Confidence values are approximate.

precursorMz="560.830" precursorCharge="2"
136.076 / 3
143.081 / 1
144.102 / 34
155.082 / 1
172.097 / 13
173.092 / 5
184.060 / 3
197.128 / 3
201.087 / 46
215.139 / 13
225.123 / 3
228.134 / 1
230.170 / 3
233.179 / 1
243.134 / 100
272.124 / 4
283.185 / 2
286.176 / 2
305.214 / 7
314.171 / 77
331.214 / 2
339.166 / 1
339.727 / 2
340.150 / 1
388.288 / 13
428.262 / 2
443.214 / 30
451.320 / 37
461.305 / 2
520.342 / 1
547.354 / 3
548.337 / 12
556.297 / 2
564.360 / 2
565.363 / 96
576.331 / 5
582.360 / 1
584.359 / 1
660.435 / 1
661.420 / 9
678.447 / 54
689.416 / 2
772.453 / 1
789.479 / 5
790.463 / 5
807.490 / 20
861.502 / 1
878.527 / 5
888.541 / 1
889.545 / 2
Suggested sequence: ELAELNK[TMTpro]
Posterior probability: 70%
Close rivals: ELEALNK[TMTpro] - 5%
The peaks leave doubt about the order of one residue pair.
Fragment assignments (first sequence):
136.076 / 3 "?"
143.081 / 1 "?"
144.102 / 34 "?"
155.082 / 1 "?"
172.097 / 13 "?"
173.092 / 5 "int AE-CO"
184.060 / 3 "?"
197.128 / 3 "?"
201.087 / 46 "int AE"
215.139 / 13 "a_2"
225.123 / 3 "b_2-H2O"
228.134 / 1 "int LN"
230.170 / 3 "?"
233.179 / 1 "?"
243.134 / 100 "b_2"
272.124 / 4 "?"
283.185 / 2 "?"
286.176 / 2 "a_3"
305.214 / 7 "whole tag"
314.171 / 77 "b_3"
331.214 / 2 "?"
339.166 / 1 "?"
339.727 / 2 "?"
340.150 / 1 "?"
388.288 / 13 "?"
428.262 / 2 "?"
443.214 / 30 "b_4"
451.320 / 37 "y_1"
461.305 / 2 "?"
520.342 / 1 "?"
547.354 / 3 "y_2-H2O"
548.337 / 12 "y_2-NH3"
556.297 / 2 "b_5"
564.360 / 2 "?"
565.363 / 96 "y_2"
576.331 / 5 "?"
582.360 / 1 "?"
584.359 / 1 "?"
660.435 / 1 "y_3-H2O"
661.420 / 9 "y_3-NH3"
678.447 / 54 "y_3"
689.416 / 2 "?"
772.453 / 1 "?"
789.479 / 5 "y_4-H2O"
790.463 / 5 "y_4-NH3"
807.490 / 20 "y_4"
861.502 / 1 "y_5-NH3"
878.527 / 5 "y_5"
888.541 / 1 "?"
889.545 / 2 "?"

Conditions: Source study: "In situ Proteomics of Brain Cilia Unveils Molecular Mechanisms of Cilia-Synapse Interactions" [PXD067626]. Sample organism: Mus musculus. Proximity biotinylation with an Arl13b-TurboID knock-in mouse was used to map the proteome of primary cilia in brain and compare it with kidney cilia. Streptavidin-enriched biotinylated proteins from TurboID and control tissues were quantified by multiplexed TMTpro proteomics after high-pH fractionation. Sample conditions: extract: streptavidin-enriched biotinylated proteins; fraction: fraction 4. The protease here was trypsin. Method used for fragmentation: HCD.